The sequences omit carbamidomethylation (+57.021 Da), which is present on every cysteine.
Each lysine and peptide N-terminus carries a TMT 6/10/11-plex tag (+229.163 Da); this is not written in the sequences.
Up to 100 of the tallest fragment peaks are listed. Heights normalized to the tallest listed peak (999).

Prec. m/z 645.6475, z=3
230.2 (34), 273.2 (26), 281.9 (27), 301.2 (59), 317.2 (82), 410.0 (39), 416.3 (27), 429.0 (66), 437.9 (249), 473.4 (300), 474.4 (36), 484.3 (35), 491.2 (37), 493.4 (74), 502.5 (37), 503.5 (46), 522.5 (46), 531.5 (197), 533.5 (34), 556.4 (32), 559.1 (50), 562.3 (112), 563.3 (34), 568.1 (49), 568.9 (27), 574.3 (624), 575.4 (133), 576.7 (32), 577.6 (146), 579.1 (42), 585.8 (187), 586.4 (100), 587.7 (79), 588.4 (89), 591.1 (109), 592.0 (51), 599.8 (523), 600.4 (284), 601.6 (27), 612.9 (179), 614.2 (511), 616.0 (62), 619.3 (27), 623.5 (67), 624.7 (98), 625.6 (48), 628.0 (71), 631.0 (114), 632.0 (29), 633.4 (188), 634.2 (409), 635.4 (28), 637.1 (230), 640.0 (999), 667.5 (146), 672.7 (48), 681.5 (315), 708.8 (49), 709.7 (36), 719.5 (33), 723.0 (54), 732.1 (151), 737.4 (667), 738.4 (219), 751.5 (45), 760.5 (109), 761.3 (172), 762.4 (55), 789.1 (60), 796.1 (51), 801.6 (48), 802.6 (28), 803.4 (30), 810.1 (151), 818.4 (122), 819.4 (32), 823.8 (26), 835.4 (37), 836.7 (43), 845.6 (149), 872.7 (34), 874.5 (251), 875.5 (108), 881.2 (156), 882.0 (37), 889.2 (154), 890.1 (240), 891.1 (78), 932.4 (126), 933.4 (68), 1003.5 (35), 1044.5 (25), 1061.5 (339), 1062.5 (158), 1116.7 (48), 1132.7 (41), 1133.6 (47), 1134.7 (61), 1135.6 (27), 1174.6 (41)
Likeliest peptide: TCAAQGNEHYTGVAAR (prob. 0.99)
Modifications: only the fixed ones | Explained intensity: 57% | Backbone bonds with an ion: 14 of 15 | Measured neutral mass: 1933.921 Da | Specificity: one end was not made by the enzyme | Order not fixed by the main ion series: T1-C2
Ions assigned: y3+ 317.2; y4+ 416.3; y8++ 437.9; y5+ 473.4; y5+ 13C 474.4; b2+ 491.2; b8++ 531.5; b3+ 562.3; b3+ 13C 563.3; y6+ 574.3; y6+ 13C 575.4; b9++ 599.8; b4+ 633.4; parent-H2O+++ 640.0; b10++ 681.5; b11++ 732.1; y7+ 737.4; y7+ 13C 738.4; b12++ 760.5; b5+ 761.3; b5+ 13C 762.4; b13++ 810.1; b6+ 818.4; b6+ 13C 819.4; b14++ 845.6; y8+ 874.5; y8+ 13C 875.5; b15++ 881.2; b7+ 932.4; b7+ 13C 933.4; y9+ 1003.5; b8+ 1061.5; b8+ 13C 1062.5; y11+ 1174.6

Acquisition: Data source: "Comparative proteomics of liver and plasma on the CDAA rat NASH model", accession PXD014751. organism=Rattus norvegicus. The proteins underwent trypsin digestion. Mass spectrometer Orbitrap Fusion Lumos, fragmentation CID. Expect fragment mass errors of up to 0.5 m/z.